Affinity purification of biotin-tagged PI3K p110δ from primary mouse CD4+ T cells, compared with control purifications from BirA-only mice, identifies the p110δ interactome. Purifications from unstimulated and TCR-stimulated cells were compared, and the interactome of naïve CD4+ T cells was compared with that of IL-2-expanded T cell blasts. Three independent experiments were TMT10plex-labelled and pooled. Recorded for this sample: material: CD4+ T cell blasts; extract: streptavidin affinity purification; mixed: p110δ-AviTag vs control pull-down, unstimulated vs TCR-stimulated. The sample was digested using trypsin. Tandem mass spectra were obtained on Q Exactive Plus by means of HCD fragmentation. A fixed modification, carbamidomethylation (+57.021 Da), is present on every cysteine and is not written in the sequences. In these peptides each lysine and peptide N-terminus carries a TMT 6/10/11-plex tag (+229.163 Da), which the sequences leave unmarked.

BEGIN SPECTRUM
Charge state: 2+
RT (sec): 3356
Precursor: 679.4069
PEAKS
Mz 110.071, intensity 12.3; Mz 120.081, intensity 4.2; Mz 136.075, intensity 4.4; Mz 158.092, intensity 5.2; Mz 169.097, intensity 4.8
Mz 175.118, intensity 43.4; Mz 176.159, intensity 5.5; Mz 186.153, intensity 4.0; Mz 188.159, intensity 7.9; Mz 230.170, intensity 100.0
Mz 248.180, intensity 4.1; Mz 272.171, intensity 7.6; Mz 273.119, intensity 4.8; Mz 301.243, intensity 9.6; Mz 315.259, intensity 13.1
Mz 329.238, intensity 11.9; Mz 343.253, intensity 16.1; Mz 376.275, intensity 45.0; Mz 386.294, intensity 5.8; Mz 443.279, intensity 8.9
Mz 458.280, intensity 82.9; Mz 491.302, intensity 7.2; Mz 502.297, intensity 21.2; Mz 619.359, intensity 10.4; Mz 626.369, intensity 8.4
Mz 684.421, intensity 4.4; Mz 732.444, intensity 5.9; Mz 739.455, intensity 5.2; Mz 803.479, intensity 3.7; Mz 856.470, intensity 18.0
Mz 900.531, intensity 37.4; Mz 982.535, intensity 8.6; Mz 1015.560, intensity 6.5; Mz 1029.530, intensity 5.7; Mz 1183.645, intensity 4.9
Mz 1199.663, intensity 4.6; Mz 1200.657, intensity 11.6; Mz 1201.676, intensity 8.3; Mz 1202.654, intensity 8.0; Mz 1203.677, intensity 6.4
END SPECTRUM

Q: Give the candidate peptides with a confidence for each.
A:
1. LDPALQDK: 0.99

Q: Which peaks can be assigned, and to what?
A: 169.097 internal-PA | 230.170 cleaved tag | 315.259 a1 | 343.253 b1 | 376.275 y1 | 458.280 b2 | 491.302 y2 | 619.359 y3 | 626.369 b4 | 732.444 y4 | 739.455 b5 | 803.479 y5 | 900.531 y6 | 982.535 b7 | 1015.560 y7